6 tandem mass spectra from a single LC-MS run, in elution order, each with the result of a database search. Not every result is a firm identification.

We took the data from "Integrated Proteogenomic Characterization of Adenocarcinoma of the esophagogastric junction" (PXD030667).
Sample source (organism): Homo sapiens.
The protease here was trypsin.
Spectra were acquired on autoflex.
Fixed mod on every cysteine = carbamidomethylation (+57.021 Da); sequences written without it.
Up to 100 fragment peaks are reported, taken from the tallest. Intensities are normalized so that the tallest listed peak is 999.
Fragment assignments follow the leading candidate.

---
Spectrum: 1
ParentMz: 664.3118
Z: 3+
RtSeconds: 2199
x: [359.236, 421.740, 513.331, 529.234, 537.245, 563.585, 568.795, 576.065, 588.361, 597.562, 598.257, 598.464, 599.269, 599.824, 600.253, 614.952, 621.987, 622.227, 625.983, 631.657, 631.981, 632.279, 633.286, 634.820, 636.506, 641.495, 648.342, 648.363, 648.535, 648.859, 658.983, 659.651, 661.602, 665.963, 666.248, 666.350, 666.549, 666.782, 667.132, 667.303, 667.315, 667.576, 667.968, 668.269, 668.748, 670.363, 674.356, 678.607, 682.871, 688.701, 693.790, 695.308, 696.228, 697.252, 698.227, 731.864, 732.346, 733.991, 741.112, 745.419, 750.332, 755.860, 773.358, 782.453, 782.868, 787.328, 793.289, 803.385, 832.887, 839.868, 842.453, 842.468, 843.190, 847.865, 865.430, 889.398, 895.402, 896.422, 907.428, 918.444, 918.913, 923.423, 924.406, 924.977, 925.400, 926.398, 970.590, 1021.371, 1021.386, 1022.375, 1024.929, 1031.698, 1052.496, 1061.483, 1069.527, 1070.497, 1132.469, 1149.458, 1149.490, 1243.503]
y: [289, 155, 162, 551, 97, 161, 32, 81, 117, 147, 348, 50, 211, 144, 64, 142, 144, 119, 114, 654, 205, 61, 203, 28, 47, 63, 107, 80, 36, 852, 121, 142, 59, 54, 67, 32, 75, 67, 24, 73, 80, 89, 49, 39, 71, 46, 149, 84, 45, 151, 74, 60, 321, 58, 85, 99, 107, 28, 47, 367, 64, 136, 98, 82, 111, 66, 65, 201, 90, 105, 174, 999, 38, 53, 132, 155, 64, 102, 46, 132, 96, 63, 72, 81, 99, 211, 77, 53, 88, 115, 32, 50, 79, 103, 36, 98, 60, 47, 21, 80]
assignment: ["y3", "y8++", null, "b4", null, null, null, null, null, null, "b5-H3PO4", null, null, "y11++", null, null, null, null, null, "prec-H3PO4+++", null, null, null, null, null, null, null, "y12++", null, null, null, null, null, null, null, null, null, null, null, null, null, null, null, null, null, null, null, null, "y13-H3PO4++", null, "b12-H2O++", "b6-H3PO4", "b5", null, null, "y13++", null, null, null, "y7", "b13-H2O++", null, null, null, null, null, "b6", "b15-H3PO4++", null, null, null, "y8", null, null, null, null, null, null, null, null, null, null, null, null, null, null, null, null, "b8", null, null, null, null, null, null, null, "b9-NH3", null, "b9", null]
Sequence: REQDS(+79.97)PPMKPSALDAIR (very strong)
Modified residues: phosphorylation on S5 | Monoisotopic mass: 1989.9343 Da | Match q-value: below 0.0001 | Observed mass: 1989.914 Da

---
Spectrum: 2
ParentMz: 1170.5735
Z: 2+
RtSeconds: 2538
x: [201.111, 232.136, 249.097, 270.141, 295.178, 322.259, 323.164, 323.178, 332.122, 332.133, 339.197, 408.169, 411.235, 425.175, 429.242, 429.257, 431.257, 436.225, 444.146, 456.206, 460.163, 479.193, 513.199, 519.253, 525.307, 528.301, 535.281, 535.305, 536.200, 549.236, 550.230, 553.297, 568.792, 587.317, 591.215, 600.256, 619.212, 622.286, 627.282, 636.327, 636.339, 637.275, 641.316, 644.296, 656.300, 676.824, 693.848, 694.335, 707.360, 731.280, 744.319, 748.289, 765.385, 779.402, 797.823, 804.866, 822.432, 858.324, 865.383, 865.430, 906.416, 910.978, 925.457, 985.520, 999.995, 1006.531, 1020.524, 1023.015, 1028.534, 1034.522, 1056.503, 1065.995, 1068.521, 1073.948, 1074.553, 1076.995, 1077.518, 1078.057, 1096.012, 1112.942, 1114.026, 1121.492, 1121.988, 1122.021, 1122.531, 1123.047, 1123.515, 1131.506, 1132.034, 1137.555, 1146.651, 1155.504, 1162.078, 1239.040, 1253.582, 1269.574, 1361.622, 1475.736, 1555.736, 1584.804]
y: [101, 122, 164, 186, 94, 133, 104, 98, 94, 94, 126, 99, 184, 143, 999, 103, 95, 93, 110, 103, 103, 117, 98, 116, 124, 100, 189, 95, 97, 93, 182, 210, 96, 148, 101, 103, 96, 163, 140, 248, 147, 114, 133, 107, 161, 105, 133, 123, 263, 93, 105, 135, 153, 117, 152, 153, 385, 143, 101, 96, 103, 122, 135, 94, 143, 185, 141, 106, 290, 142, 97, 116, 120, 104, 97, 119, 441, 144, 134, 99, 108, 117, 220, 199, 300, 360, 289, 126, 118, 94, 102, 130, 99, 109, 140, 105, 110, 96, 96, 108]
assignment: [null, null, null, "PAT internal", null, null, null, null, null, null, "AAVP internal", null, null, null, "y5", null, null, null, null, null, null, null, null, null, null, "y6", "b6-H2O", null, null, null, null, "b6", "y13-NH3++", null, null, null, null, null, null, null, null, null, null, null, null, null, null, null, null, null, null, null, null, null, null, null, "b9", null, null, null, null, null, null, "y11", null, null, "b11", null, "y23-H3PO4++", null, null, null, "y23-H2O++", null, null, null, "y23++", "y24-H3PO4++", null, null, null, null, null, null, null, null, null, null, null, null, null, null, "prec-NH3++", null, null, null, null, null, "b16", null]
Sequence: SVPPATPATPTS(+79.97)PATVDAAVPGAGK (moderate); alternatively SVPPATPATPT(+79.97)SPATVDAAVPGAGK (very weak)
The fragments leave the site open.
Observed mass: 2339.132 Da

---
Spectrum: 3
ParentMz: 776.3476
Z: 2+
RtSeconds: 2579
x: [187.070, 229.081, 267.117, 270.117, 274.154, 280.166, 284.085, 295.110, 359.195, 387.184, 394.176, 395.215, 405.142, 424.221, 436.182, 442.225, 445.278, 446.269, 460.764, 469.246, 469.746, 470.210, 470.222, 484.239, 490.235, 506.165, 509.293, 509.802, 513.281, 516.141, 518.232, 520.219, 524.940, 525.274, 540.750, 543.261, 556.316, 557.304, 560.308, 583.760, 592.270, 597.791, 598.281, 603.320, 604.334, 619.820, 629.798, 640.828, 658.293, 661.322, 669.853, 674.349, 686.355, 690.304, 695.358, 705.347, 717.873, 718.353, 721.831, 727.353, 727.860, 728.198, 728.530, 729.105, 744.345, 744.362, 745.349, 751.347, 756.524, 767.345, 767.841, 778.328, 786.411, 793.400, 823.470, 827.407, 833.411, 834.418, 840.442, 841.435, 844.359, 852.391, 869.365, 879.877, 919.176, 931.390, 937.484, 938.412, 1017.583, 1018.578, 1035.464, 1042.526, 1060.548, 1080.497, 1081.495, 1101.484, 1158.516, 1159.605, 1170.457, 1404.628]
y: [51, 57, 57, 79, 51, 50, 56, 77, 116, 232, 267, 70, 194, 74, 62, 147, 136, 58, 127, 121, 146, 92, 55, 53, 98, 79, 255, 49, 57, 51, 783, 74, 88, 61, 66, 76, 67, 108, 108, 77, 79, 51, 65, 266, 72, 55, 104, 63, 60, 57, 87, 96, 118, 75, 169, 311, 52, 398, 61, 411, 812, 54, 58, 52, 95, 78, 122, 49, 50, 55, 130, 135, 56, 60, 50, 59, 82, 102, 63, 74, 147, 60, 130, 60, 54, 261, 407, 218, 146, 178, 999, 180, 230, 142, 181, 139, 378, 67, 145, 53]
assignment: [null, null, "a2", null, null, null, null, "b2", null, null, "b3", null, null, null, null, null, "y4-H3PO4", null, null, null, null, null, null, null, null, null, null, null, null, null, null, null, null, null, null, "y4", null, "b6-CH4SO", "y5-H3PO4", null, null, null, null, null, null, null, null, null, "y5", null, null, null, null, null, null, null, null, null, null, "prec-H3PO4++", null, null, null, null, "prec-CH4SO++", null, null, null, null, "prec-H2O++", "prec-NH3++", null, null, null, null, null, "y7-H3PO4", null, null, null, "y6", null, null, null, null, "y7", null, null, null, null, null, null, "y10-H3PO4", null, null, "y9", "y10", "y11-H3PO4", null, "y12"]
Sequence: M(+15.99)FVGGLSWDTS(+79.97)KK (moderate); alternatively M(+15.99)FVGGLSWDT(+79.97)SKK (very weak)
The fragments leave the site open.
Observed mass: 1550.681 Da

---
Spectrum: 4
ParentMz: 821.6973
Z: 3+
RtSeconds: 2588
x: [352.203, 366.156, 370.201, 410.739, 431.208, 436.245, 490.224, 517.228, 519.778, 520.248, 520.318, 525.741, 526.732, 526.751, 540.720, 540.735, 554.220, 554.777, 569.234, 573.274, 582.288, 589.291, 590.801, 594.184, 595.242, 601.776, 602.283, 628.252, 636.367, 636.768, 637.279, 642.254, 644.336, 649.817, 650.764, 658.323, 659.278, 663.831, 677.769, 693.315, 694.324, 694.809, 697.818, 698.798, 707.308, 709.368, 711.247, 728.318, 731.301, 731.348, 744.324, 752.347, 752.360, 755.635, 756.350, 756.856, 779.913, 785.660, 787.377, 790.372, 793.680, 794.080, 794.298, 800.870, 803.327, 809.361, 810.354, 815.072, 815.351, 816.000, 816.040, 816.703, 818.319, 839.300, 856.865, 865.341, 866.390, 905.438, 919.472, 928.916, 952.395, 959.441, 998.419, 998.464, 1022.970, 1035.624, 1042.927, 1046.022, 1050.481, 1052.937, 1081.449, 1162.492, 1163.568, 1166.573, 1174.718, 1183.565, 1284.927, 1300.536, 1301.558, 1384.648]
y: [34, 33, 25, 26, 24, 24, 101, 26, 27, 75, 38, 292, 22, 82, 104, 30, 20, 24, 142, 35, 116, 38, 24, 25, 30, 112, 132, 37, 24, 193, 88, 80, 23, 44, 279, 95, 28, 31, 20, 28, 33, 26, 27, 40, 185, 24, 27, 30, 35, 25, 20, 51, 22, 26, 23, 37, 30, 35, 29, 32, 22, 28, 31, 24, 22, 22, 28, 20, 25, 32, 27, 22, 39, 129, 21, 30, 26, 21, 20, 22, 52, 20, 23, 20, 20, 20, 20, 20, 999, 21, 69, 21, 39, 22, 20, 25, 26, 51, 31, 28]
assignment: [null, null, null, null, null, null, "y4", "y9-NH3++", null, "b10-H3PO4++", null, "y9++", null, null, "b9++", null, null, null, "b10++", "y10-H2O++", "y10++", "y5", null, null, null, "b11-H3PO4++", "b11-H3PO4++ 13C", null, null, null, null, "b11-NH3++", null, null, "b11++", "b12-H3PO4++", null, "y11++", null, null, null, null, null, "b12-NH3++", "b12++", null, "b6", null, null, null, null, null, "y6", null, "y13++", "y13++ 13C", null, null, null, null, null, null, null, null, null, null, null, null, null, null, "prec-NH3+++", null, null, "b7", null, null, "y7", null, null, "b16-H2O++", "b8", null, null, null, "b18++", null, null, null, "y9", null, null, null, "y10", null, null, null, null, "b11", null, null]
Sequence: RDGS(+79.97)SQQLQGYIPSNYVAEDR (weak); alternatively RDGSS(+79.97)QQLQGYIPSNYVAEDR (weak)
The fragments leave the site open.
Observed mass: 2462.070 Da

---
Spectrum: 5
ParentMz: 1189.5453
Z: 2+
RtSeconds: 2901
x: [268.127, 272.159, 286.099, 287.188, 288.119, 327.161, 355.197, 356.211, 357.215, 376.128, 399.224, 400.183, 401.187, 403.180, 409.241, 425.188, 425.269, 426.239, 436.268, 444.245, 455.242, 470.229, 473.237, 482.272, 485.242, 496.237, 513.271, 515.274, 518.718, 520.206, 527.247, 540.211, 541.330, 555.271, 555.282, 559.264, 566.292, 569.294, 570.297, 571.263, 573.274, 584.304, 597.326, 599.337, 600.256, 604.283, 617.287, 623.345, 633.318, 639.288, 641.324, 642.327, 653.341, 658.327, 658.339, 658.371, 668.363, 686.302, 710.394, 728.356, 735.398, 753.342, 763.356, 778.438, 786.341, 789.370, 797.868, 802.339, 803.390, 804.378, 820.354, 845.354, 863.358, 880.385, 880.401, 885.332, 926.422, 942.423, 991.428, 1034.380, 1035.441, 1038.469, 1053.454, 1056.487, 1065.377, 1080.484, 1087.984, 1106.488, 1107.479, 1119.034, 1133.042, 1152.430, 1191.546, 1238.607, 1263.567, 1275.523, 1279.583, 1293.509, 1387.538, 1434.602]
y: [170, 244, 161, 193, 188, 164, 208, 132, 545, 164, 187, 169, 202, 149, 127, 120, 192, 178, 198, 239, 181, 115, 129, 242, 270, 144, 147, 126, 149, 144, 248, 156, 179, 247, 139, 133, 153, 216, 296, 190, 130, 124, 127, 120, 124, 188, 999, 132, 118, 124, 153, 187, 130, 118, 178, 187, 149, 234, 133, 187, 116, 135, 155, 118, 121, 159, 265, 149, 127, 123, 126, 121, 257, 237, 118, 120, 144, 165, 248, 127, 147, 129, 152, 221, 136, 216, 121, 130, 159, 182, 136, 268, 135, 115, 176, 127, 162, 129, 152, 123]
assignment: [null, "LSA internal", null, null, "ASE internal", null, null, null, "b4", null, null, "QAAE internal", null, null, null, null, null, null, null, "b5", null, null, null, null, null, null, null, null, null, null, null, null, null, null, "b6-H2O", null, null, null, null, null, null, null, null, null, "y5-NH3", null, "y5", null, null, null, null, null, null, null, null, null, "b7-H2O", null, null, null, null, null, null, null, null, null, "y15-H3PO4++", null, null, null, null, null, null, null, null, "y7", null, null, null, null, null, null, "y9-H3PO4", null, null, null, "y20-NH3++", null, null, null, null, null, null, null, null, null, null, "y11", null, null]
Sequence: SVVASELSALQAAEHTS(+79.97)PEESR (strong)
Modified residues: phosphorylation on S17 | Monoisotopic mass: 2377.0799 Da | Observed mass: 2377.076 Da

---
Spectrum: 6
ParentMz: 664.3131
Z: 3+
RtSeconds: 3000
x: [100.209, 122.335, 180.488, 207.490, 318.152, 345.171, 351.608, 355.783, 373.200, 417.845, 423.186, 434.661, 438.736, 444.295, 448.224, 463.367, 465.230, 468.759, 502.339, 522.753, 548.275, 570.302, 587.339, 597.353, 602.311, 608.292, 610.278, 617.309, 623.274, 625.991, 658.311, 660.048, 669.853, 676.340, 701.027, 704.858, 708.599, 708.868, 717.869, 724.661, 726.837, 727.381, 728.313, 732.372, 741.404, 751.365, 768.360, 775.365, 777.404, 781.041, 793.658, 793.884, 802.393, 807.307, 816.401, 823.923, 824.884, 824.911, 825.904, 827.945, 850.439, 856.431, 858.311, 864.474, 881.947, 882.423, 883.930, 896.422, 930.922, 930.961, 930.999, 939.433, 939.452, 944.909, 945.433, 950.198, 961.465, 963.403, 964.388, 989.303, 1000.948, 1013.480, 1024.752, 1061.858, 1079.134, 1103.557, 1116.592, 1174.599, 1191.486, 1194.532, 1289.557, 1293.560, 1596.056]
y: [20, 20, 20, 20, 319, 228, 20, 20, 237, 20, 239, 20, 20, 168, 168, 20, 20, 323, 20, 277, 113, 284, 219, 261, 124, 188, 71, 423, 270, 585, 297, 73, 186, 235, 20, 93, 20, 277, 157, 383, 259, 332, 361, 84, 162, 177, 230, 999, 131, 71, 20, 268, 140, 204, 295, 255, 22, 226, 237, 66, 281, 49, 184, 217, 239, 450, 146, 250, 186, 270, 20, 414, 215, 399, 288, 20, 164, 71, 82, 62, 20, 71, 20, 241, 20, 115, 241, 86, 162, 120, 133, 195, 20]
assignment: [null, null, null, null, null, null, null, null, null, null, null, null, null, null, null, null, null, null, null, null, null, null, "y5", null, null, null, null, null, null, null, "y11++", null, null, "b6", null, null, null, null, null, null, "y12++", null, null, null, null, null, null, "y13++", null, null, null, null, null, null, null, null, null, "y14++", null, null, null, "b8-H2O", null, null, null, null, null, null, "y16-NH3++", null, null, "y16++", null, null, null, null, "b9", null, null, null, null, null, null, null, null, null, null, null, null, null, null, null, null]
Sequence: LDNVPHTPSSY(+79.97)IETLPK (weak); alternatively LDNVPHTPSS(+79.97)YIETLPK (very weak); alternatively LDNVPHTPS(+79.97)SYIETLPK (very weak)
The fragments leave the site open.
Observed mass: 1989.917 Da